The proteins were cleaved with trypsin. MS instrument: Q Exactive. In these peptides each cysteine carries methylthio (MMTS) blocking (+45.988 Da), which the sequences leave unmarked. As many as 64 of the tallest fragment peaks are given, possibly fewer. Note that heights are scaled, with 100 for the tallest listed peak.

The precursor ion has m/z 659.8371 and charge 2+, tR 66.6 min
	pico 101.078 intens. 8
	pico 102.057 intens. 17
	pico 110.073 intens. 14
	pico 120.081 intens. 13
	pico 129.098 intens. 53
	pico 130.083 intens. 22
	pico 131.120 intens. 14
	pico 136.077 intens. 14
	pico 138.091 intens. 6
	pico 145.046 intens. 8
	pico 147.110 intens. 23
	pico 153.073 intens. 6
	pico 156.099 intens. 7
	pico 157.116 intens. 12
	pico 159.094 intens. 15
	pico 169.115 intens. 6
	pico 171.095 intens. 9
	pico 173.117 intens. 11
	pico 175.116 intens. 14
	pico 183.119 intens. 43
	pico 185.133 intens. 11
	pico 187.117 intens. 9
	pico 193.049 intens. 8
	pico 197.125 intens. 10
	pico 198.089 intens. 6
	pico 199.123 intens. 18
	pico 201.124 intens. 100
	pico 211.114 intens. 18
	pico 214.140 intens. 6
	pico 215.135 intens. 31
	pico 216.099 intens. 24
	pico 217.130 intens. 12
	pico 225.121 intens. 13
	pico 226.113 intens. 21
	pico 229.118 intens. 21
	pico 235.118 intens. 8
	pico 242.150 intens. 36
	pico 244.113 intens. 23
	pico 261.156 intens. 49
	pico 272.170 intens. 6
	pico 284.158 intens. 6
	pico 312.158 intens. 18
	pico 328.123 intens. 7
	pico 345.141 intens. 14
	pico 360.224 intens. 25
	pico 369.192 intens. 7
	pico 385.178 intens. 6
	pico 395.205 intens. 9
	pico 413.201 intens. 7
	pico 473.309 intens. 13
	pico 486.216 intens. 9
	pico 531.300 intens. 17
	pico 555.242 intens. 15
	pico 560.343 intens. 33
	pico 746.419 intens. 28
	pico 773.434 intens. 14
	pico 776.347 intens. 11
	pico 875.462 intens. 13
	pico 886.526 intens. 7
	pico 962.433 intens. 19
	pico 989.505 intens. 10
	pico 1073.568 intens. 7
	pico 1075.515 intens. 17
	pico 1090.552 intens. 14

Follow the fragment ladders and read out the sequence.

Precursor m/z 659.8371, charge 2+, neutral mass 1317.660 Da.

y series, reading in from the C-terminus, initial value water plus a proton (19.018):
y2 261.156: +242.138 = possibly E + L/I, or K + N (order not shown)
y3 360.224: +99.068 = V
y4 473.309: +113.085 = L/I
y5 560.343: +87.034 = S
y6 746.419: +186.076 = W
y7 875.462: +129.043 = E
y8 989.505: +114.043 = N
y9 1090.552: +101.047 = T
Going from the last y ion to the whole peptide (MH+): 228.11 = possibly D + L/I, or E + V (order not shown)

Result: {228.11}TNEWSLV{242.138}, incomplete where a mass is shown. Each L may be isoleucine.

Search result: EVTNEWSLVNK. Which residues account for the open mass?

228.11: EV, 228.111 by calculation
242.138: NK, 242.138 by calculation
Calculated mass 1317.656 Da; observed 1317.660 Da.

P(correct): 99%
Assigned peaks: {"y2 +NK": 261.16, "y3 +V": 360.22, "y4 +L": 473.31, "y5 +S": 560.34, "y6 +W": 746.42, "y7 +E": 875.46, "y8 +N": 989.51, "y9 +T": 1090.55, "b2 +EV": 229.12, "b3-H2O": 312.16, "b5-H2O": 555.24, "a1": 102.06, "a2": 201.12, "TNE internal": 345.14, "imm(W)": 159.09}